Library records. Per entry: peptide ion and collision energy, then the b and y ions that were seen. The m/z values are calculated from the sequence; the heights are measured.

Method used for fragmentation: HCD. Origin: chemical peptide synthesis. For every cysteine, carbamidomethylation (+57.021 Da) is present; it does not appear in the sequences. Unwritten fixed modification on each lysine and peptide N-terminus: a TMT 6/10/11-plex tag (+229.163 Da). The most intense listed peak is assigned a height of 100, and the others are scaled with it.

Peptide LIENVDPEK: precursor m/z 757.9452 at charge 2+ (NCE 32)
343.254	21	b(1)
376.276	15	y(1)
456.338	13	b(2)
505.318	1	y(2)
585.381	12	b(3)
602.371	100	y(3)
699.424	11	b(4)
717.398	9	y(4)
798.492	8	b(5)
816.466	3	y(5)
913.519	66	b(6)
930.509	6	y(6)
1059.552	7	y(7)
1139.615	3	b(8)
1172.636	7	y(8)

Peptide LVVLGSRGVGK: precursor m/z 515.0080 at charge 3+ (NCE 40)
343.254	68	b(1)
373.248	3	y(5)^2
376.276	17	y(1)
416.764	3	y(6)^2
433.297	100	y(2)
442.323	83	b(2)
445.274	8	y(7)^2
477.819	15	b(7)^2
501.816	13	y(8)^2
506.329	4	b(8)^2
532.366	21	y(3)
541.391	92	b(3)
551.351	29	y(9)^2
555.863	2	b(9)^2
584.374	4	b(10)^2
589.387	82	y(4)
600.885	52	y(10)^2
654.475	37	b(4)
711.497	26	b(5)
798.529	13	b(6)
832.520	2	y(6)
889.542	9	y(7)
1002.626	11	y(8)
1101.694	8	y(9)
1200.763	5	y(10)

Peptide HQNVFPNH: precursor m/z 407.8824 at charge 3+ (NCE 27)
156.077	55	y(1)
184.090	4	y(3)^2
184.118	5	b(1)^2
248.147	36	b(2)^2
270.120	16	y(2)
305.169	100	b(3)^2
354.703	37	b(4)^2
367.172	63	y(3)
367.229	60	b(1)
428.237	7	b(5)^2
495.288	14	b(2)
514.241	31	y(4)
609.331	21	b(3)
613.309	4	y(5)
708.399	9	b(4)
727.352	4	y(6)
855.467	4	b(5)

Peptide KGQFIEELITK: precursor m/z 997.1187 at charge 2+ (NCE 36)
376.276	68	y(1)
477.323	100	y(2)
581.355	14	b(6)^2
587.428	58	b(1)
590.407	30	y(3)
644.450	9	b(2)
645.877	55	b(7)^2
702.419	80	b(8)^2
703.492	36	y(4)
758.961	15	b(9)^2
772.508	27	b(3)
832.534	9	y(5)
919.577	34	b(4)
961.577	31	y(6)
1032.661	31	b(5)
1074.661	25	y(7)
1161.703	36	b(6)
1221.729	25	y(8)
1290.746	56	b(7)
1403.830	53	b(8)
1406.809	35	y(10)
1516.914	45	b(9)

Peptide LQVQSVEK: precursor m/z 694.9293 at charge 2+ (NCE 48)
343.254	100	b(1)
376.276	34	y(1)
471.313	86	b(2)
505.318	16	y(2)
570.381	16	b(3)
604.387	5	y(3)
691.419	7	y(4)
698.440	12	b(4)
785.472	6	b(5)
819.477	3	y(5)
884.540	1	b(6)
918.546	1	y(6)

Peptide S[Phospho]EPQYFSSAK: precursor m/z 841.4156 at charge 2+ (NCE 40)
376.276	100	y(1)
397.169	45	b(1)
447.313	52	y(2)
466.258	2	y(6)^2
526.211	10	b(2)
534.345	56	y(3)
578.814	2	y(8)^2
621.377	87	y(4)
751.323	5	b(4)
768.445	58	y(5)
931.509	39	y(6)
1059.567	8	y(7)
1156.620	42	y(8)
1285.663	4	y(9)